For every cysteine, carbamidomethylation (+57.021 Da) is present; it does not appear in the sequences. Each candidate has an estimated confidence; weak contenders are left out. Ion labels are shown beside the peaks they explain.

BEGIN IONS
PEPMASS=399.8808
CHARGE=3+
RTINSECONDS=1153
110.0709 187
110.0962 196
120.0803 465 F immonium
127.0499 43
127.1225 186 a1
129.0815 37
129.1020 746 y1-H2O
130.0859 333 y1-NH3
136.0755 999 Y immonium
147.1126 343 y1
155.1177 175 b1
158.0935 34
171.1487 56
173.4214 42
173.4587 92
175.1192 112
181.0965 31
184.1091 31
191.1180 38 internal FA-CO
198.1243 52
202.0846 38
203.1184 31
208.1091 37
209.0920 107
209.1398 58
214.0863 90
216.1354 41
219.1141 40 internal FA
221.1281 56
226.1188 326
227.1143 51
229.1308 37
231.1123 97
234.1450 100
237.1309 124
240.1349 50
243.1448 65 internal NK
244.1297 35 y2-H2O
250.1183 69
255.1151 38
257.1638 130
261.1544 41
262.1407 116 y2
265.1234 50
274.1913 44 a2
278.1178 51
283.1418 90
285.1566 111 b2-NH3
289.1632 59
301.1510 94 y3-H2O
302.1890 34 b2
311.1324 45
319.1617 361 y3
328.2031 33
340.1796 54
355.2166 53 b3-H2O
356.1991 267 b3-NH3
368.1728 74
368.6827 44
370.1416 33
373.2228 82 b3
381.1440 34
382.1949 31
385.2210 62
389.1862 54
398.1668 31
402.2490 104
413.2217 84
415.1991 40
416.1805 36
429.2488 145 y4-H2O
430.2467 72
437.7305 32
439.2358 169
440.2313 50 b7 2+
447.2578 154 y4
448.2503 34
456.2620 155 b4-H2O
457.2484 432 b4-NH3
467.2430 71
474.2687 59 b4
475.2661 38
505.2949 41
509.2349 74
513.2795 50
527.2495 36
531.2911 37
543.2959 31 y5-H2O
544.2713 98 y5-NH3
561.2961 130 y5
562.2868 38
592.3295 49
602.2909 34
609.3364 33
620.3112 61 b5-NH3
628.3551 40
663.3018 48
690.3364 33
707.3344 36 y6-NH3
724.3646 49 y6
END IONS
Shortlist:
1. (+26)-KFATYNKGDK - 90%
Monoisotopic mass: 1196.6190 Da
Precursor mass error: +1.3 ppm
Bonds covered: 9 of 9
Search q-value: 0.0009
Source protein: Major outer membrane protein (HMPREF0397_1003, D5RCR8)
Protein positions: 250-259
Taxon: Fusobacterium nucleatum
Observed mass: 1196.621 Da
Order not fixed by the main ion series: none

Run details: The sample originates from Fusobacterium nucleatum subsp. nucleatum ATCC 23726. Recorded for this sample: strain: ATCC 23726. Proteolytic enzyme: trypsin. Run on Orbitrap Fusion, fragmented with HCD.